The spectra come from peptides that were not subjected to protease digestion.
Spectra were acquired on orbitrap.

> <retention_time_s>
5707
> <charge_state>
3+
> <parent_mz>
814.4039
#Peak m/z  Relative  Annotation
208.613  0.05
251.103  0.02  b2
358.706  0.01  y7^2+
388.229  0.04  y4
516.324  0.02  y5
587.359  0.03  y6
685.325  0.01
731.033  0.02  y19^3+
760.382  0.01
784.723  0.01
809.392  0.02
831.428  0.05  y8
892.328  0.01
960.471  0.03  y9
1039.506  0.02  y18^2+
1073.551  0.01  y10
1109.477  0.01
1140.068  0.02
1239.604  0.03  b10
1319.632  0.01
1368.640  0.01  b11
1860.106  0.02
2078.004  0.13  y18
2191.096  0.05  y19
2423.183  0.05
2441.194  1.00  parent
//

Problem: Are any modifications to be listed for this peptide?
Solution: Modifications to report: none.

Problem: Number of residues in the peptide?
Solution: It contains 21 residues.

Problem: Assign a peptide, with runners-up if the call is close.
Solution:
1. YSISQERFLDELEDEAKAARA: 99%